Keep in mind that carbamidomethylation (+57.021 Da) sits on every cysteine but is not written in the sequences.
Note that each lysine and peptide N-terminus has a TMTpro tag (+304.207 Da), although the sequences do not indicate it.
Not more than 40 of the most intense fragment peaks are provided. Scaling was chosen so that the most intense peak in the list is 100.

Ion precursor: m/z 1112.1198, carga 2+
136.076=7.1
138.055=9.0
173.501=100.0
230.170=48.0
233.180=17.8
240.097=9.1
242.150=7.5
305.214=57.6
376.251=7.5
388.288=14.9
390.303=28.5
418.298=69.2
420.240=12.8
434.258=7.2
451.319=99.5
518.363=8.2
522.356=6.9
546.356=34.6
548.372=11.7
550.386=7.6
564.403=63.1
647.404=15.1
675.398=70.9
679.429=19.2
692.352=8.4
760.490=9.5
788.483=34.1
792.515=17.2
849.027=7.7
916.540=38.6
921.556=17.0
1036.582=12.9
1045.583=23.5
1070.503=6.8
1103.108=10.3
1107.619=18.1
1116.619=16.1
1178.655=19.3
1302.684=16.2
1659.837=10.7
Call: LQELQEAADELDLK (0.99)
Precursor mass error: -1.8 ppm | Explained intensity: 72% | Backbone bonds with an ion: 13 of 13 | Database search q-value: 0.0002 | Species: Rattus norvegicus | Residues whose order the peaks leave open: none
Peaks accounted for:
136.076=7.1 (?)
138.055=9.0 (?)
173.501=100.0 (?)
230.170=48.0 (?)
233.180=17.8 (?)
240.097=9.1 (?)
242.150=7.5 (internal-LQ)
305.214=57.6 (intact tag)
376.251=7.5 (?)
388.288=14.9 (?)
390.303=28.5 (a1+)
418.298=69.2 (b1+)
420.240=12.8 (?)
434.258=7.2 (?)
451.319=99.5 (y1+)
518.363=8.2 (a2+)
522.356=6.9 (?)
546.356=34.6 (b2+)
548.372=11.7 (?)
550.386=7.6 (?)
564.403=63.1 (y2+)
647.404=15.1 (a3+)
675.398=70.9 (b3+)
679.429=19.2 (y3+)
692.352=8.4 (?)
760.490=9.5 (a4+)
788.483=34.1 (b4+)
792.515=17.2 (y4+)
849.027=7.7 (?)
916.540=38.6 (b5+)
921.556=17.0 (y5+)
1036.582=12.9 (y6+)
1045.583=23.5 (b6+)
1070.503=6.8 (?)
1103.108=10.3 (p-H2O++)
1107.619=18.1 (y7+)
1116.619=16.1 (b7+)
1178.655=19.3 (y8+)
1302.684=16.2 (b9+)
1659.837=10.7 (b12+)

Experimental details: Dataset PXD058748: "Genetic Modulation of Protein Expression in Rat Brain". Source organism: Rattus norvegicus. Recorded for this sample: material: whole brain. The peptides result from digestion with trypsin. Peptides were fragmented with HCD and the spectra were recorded on Orbitrap Fusion.